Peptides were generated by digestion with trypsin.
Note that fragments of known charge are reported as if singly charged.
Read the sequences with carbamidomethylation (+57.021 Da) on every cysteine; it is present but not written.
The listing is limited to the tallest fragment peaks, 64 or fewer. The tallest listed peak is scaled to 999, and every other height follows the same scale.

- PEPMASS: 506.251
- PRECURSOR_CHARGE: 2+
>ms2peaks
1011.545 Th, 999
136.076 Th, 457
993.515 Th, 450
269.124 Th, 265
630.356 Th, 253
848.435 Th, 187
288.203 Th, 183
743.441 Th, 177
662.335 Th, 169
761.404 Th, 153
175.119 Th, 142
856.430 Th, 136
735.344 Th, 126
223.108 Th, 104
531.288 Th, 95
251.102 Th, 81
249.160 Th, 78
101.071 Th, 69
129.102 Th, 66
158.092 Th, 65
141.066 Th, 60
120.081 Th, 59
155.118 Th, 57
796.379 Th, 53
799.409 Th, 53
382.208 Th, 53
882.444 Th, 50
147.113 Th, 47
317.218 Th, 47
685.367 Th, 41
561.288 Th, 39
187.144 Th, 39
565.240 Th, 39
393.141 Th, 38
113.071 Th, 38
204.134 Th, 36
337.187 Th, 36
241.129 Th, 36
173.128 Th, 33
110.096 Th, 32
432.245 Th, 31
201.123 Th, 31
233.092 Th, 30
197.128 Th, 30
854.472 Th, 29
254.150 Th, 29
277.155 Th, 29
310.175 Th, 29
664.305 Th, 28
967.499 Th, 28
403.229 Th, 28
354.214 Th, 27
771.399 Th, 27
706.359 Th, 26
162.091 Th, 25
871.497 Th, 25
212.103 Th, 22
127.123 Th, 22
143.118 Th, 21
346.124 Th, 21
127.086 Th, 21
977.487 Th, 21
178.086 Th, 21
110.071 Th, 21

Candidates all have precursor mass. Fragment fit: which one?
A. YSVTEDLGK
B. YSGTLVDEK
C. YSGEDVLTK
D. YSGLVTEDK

Choose A, YSVTEDLGK.

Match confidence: high
Annotation: 129.102 (y1-H2O) | 136.076 (immonium Y) | 147.113 (y1) | 204.134 (y2) | 223.108 (a2) | 233.092 (b2-H2O) | 251.102 (b2) | 317.218 (y3) | 346.124 (int(TED)) | 432.245 (y4) | 561.288 (y5) | 662.335 (y6) | 761.404 (y7) | 848.435 (y8)